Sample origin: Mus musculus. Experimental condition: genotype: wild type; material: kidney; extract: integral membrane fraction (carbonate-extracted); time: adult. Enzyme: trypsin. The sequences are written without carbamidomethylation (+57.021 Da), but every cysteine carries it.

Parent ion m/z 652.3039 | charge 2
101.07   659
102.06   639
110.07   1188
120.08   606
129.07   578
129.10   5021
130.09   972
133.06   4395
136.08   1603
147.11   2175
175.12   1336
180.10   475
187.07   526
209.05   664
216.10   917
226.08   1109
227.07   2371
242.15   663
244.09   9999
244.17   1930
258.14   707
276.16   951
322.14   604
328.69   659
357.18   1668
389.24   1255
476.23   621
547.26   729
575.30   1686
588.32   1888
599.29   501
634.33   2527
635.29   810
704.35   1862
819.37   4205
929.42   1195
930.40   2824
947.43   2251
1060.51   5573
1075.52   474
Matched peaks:
* 101.07 = imm. Q
* 102.06 = imm. E
* 129.10 = y1-18
* 130.09 = y1-17
* 147.11 = y1
* 187.07 = internal EG
* 216.10 = a2
* 226.08 = b2-18
* 227.07 = b2-17
* 242.15 = internal QL
* 244.09 = b2
* 258.14 = y2-18
* 276.16 = y2
* 357.18 = b3
* 389.24 = y3
* 575.30 = y5
* 704.35 = y6
* 819.37 = y7
* 929.42 = y8-18
* 930.40 = y8-17
* 947.43 = y8
* 1060.51 = y9
Assignment: DQLQDEGELEK
Posterior probability: 99%
Formula: C53H86N14O24
Monoisotopic mass: 1302.5939 Da
Error: -0.5 ppm
Matched intensity: 70%
Organism: Mus musculus
Neutral mass: 1302.593 Da
Order not fixed by the main ion series: D1-Q2, G7-E8